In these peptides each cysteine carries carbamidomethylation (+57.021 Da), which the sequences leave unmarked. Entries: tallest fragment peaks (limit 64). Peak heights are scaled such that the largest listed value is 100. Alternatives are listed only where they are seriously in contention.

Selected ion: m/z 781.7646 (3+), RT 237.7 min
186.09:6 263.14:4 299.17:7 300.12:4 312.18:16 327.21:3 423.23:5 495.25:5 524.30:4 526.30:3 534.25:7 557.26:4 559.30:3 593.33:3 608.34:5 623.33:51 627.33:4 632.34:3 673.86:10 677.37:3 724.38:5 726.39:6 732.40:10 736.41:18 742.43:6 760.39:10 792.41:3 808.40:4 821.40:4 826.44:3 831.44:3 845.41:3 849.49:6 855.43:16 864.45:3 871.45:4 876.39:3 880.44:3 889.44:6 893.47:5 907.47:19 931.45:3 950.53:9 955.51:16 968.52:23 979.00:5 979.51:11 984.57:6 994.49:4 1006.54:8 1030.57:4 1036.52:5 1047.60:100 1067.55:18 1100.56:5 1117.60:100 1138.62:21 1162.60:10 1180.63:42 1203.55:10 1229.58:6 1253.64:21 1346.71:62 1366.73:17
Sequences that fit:
1. ANIVNILTGTPSDPTLLPVDHR - 99%
Chemical formula: C103H171N29O33
Calculated mass: 2342.2594 Da
Precursor mass error: +5.4 ppm
Measured neutral mass: 2342.272 Da
Annotation:
* 1047.60 = y9
* 1346.71 = y12
* 623.33 = y5
* 736.41 = y6
* 312.18 = y2
* 673.86 = y12++
* 299.17 = b3
* 849.49 = y7
* 186.09 = b2
* 724.38 = y13++
* 608.34 = b6-NH3
* 495.25 = b5-NH3
* 1030.57 = y9-NH3
* 300.12 = int PSD
* 524.30 = y9++
* 327.21 = int NIV

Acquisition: Species listed for the study: Homo sapiens and Toxoplasma gondii RH. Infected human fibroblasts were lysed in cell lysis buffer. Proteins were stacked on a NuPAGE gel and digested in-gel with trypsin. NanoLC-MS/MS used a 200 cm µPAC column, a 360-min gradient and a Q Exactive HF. Conditions of this sample: strain: RH AP2XII-1 mAID / AP2XI-2 mAID; material: infected human foreskin fibroblast cells; genotype: AP2XII-1 and AP2XI-2 conditional double knockdown (auxin-inducible degron); treatment: indole-3-acetic acid (AP2 depletion); time: 48 h; medium: DMEM with 10% fetal bovine serum. Proteins were digested with trypsin. The instrument in this experiment was Q Exactive HF.